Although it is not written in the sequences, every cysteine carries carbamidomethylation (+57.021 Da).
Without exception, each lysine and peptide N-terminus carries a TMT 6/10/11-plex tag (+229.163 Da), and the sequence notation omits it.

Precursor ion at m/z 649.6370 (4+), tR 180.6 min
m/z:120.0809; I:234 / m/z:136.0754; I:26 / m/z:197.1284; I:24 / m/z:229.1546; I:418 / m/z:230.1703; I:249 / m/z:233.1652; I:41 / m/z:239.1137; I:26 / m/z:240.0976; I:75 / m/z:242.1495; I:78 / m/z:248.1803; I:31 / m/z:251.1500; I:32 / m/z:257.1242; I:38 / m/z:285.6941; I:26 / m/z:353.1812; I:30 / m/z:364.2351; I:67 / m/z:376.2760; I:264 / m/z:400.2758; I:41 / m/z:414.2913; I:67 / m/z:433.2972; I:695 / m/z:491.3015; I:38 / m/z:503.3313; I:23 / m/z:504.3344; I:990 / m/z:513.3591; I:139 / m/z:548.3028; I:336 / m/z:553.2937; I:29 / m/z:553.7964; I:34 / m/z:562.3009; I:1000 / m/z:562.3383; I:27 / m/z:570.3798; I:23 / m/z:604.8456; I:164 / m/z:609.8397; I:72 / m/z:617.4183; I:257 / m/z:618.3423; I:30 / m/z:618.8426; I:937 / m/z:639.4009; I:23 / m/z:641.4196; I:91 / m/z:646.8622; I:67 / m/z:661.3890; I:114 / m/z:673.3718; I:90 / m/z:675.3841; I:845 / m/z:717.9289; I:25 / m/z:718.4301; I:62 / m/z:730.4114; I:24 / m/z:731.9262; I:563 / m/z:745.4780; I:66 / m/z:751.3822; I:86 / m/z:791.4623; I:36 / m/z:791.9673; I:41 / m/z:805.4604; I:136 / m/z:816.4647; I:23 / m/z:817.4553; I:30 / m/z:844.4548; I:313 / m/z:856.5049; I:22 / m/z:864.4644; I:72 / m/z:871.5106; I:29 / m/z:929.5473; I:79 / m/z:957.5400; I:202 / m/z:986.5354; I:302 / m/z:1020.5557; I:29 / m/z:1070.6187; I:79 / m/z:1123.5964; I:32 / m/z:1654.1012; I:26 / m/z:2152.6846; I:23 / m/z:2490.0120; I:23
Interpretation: ALVQTEDHLLLFLQQLAGK (99%)
Mods: only the fixed ones | Chemical formula: C114[13C]8H201N27[15N]2O32 | Error: -0.5 ppm | Explained intensity: 72% | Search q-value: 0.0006 | Source protein: ER membrane protein complex subunit 1 (EMC1, Q8N766) | Protein positions: 421-439 | Residues whose order the peaks leave open: A1-L2, T5-E6, L13-Q14
Identified fragments:
| m/z | ion |
|---|---|
| 376.2760 | y1 |
| 433.2972 | y2 |
| 504.3344 | y3 |
| 617.4183 | y4 |
| 745.4780 | y5 |
| 414.2913 | b2 |
| 513.3591 | b3 |
| 641.4196 | b4 |
| 871.5106 | b6 |
| 986.5354 | b7 |
| 1123.5964 | b8 |
| 562.3009 | b8++ |
| 618.8426 | b9++ |
| 675.3841 | b10++ |
| 731.9262 | b11++ |
| 805.4604 | b12++ |
| 856.5049 | y6-NH3 |
| 553.2937 | b8-H2O++ |
| 609.8397 | b9-H2O++ |
| 242.1495 | internal LQ |
| 251.1500 | internal HL |
| 257.1242 | internal QQ |
| 364.2351 | internal HLL |
| 120.0809 | imm F |
| 230.1703 | cleaved tag |
| 553.7964 | b8-H2O++ iso1 |

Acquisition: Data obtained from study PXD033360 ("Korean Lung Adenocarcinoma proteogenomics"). The biological material was derived from Homo sapiens. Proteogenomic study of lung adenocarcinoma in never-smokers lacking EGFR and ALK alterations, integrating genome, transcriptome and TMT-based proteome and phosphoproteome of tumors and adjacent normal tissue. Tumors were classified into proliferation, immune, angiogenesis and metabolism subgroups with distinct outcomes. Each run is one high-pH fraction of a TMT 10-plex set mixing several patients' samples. Sample details: material: lung tissue; clinical group: never-smoker lung adenocarcinoma without EGFR or ALK alteration; extract: tryptic peptides, high-pH reversed-phase fraction, global proteome; fraction: 23. Protease for the digest: trypsin. Spectra were recorded on Q Exactive using HCD fragmentation.